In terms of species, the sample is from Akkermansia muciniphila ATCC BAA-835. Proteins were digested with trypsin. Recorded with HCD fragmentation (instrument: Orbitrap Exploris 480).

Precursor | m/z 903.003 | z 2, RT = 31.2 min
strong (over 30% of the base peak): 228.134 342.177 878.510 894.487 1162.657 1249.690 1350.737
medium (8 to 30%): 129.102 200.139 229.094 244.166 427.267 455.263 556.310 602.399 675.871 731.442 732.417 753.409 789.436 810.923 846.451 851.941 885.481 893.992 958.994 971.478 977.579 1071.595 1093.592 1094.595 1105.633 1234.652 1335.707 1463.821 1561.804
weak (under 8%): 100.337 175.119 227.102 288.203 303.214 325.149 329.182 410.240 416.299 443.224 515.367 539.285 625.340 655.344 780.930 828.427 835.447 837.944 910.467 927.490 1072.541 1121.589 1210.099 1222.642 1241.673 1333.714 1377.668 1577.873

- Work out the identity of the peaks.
  303.21 (y2) | 416.30 (y3) | 515.37 (y4) | 602.40 (y5) | 731.44 (y6) | 878.51 (y7) | 977.58 (y8) | 1105.63 (y9) | 1162.66 (y10) | 1249.69 (y11) | 1350.74 (y12) | 675.87 (y12^2) | 1463.82 (y13) | 732.42 (y13^2) | 1577.87 (y14) | 789.44 (y14^2) | 846.45 (y15^2) | 228.13 (b2) | 342.18 (b3) | 455.26 (b4) | 556.31 (b5) | 828.43 (b8) | 927.49 (b9) | 129.10 (y1-18) | 1333.71 (y12-17) | 780.93 (y14-17^2) | 837.94 (y15-17^2) | 325.15 (b3-17) | 539.29 (b5-17) | 910.47 (b9-17) | 200.14 (a2) | 427.27 (a4) | 893.99 (prec-18^2) | 894.49 (prec-17^2) | 229.09 (internal NN) | 329.18 (internal NLT) | 443.22 (internal NNLT)

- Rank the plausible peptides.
  LNNLTSGQVFESVLRK (99%)